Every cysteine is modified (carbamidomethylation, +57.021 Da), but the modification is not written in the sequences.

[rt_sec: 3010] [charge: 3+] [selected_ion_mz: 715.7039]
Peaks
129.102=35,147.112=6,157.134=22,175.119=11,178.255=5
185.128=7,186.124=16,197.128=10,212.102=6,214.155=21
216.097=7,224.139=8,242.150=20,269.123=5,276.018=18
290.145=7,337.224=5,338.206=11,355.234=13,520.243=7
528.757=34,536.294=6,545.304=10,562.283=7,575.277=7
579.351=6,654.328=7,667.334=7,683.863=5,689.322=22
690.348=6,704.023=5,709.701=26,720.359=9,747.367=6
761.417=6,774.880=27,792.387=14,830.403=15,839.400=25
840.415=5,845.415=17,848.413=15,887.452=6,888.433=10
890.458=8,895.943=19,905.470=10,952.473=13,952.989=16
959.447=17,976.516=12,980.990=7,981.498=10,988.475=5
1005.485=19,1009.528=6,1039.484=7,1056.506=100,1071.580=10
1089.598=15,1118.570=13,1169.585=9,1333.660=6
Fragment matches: {"157.134": "a2", "175.119": "y1", "185.128": "b2", "186.124": "int. GK", "212.102": "int. PN", "214.155": "a3", "224.139": "b3-H2O", "242.150": "b3", "269.123": "int. PNG", "290.145": "y2", "520.243": "y10-NH3++", "528.757": "y10++", "536.294": "b10-H2O++", "545.304": "b10++", "575.277": "y5", "654.328": "y18+++", "689.322": "y6", "709.701": "parent-H2O+++", "747.367": "b7", "830.403": "b8-H2O", "845.415": "y8", "848.413": "b8", "888.433": "y16++", "952.473": "y17++", "959.447": "y9", "976.516": "b9", "980.990": "y18++", "981.498": "y18++ iso1", "1039.484": "y10-NH3", "1056.506": "y10", "1071.580": "b10-H2O", "1089.598": "b10", "1169.585": "y11"}
Proposed sequence: ALGKDDFTKIPNGVNGVEDR, probability 0.99
Modified residues: none; Elemental formula: C92H149N27O32; Theoretical neutral mass: 2144.0862 Da; Precursor mass error: +1.7 ppm; Intensity explained: 60%; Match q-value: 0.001; Neutral mass: 2144.090 Da; Stretches of unproven order: A1-L2, D5-F7, G13-V14, G16-E18

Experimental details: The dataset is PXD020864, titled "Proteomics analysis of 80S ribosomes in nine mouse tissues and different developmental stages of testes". The sample under study is from Mus musculus. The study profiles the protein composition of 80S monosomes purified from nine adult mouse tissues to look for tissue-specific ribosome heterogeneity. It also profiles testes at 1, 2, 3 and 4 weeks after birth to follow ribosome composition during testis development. Sample conditions: material: liver; time: adult; extract: 80S ribosome (monosome) proteins. Enzymatic digestion was performed using trypsin. These are HCD spectra acquired on Orbitrap Fusion Lumos.